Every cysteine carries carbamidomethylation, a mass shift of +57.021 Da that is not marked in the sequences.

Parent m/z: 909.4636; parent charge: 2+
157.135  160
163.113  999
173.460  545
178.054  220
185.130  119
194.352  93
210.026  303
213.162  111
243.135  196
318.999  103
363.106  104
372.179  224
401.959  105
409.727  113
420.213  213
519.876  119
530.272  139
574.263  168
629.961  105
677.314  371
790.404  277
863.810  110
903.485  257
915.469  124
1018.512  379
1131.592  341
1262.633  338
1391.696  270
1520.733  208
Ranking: {"AIIEEMLDLLEQSEGK": "very strong"}
PTMs: none
Elemental formula: C78H132N18O29S
Precursor mass error: -0.1 ppm
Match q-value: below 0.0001
From protein: Pyroglutamyl-peptidase 1 (PGPEP1, Q9NXJ5)
Protein positions: 187-202
Protein's organism: Homo sapiens
Observed mass: 1816.913 Da
Stretches of unproven order: A1-I2, E11-Q12, S13-K16
Labelled peaks: y4 at 420.213; y6 at 677.314; y7 at 790.404; y8 at 903.485; y9 at 1018.512; y10 at 1131.592; y11 at 1262.633; y12 at 1391.696; y13 at 1520.733; b2 at 185.130; b8 at 915.469; a2 at 157.135; int IE at 243.135; int IEE at 372.179

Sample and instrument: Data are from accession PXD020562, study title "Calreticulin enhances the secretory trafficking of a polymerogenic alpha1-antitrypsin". Species: Homo sapiens. The sample: strain: Huh7.5; material: hepatoma cells; treatment: transfected with eYFP-ATZ; extract: GFP-Trap pull-down of eYFP-ATZ. Peptides were generated by digestion with trypsin. For these spectra the fragmentation method was HCD.